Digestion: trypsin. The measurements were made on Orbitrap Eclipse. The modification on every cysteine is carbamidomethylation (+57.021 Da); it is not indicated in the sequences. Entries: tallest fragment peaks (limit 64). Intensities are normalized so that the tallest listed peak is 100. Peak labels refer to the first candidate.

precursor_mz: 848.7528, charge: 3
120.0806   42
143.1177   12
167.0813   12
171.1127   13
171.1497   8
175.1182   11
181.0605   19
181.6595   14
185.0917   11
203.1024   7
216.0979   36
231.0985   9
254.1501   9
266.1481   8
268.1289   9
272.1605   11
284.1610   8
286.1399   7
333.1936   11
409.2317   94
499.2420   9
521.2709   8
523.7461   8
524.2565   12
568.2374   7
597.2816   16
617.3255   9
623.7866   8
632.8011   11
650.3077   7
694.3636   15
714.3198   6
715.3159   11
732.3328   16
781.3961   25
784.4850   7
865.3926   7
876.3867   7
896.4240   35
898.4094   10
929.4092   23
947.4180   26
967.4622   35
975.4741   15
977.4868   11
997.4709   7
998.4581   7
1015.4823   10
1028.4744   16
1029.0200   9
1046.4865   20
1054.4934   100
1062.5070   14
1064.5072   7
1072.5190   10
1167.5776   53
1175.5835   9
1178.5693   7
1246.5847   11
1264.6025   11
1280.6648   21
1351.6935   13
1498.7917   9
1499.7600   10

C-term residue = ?
Arginine, R.

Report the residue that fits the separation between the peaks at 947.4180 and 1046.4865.
The match is valine (V): gap 99.0685, residue mass 99.0684.

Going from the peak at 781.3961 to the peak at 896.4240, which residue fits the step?
A residue mass of 115.0269, that of aspartate (D), matches the observed gap of 115.0279.

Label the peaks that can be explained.
y1 +R: 175.1182
y3 +PH: 409.2317
y4 +D: 524.2565
y6 +GL: 694.3636
y7 +S: 781.3961
y8 +D: 896.4240
y9 +A: 967.4622
y10 +S: 1054.4934
y11 +I: 1167.5776
y12 +L: 1280.6648
y13 +A: 1351.6935
y19++: 1029.0200
y20++ +S: 1072.5190
b2 +VA: 171.1127
b3 +T: 272.1605
b8: 876.3867
b9 +A: 947.4180
b10 +V: 1046.4865
b12 +FA: 1264.6025
y22-H2O++: 1178.5693
b3-H2O: 254.1501
b9-H2O: 929.4092
b10-H2O: 1028.4744
b12-H2O: 1246.5847
a2: 143.1177
internal TE-CO: 203.1024
internal TE: 231.0985
internal DAV: 286.1399
Imm-F: 120.0806

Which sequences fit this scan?
VATESCIDAVFALISADSGLDPHR (almost certain)

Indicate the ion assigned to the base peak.
What appears at m/z 1054.4934 is y10, namely the last 10 residues (SADSGLDPHR), charge 1+.

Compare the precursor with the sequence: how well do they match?
Theoretical m/z = 848.7515, thus error = +1.6 ppm.